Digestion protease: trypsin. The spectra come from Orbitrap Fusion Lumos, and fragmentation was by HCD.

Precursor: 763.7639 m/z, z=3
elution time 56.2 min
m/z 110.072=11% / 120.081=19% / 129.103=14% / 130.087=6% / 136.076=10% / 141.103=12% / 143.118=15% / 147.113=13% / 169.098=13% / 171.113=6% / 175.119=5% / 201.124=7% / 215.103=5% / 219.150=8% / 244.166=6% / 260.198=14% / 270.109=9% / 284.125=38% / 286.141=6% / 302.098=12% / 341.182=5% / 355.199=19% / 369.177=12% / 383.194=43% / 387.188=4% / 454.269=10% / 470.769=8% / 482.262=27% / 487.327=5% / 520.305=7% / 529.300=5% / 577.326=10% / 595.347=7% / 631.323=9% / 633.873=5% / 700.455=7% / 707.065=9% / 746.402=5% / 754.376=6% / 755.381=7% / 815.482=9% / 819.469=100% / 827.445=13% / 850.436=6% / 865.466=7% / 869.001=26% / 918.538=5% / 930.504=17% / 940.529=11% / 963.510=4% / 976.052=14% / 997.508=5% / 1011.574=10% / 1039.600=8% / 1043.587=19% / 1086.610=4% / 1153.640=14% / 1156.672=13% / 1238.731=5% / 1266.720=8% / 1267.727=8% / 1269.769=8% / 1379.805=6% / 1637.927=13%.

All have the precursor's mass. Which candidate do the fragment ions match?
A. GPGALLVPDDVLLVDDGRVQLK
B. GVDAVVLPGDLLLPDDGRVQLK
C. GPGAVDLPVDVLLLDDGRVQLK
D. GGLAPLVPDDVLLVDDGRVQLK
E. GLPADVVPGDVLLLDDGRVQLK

The answer is E.

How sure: 99%
Peak annotations: 147.11 = y1, 260.20 = y2, 487.33 = y4, 244.17 = y4^2+, 700.46 = y6, 815.48 = y7, 930.50 = y8, 1043.59 = y9, 1156.67 = y10, 1269.77 = y11, 1637.93 = y15, 819.47 = y15^2+, 869.00 = y16^2+, 918.54 = y17^2+, 976.05 = y18^2+, 1011.57 = y19^2+, 707.07 = y20^3+, 171.11 = b2, 129.10 = y1-18, 130.09 = y1-17, 143.12 = a2, 270.11 = int(PGD), 284.13 = int(PAD), 286.14 = int(ADV), 369.18 = int(VPGD), 383.19 = int(PADV), 482.26 = int(PADVV), 595.35 = int(PGDVLL)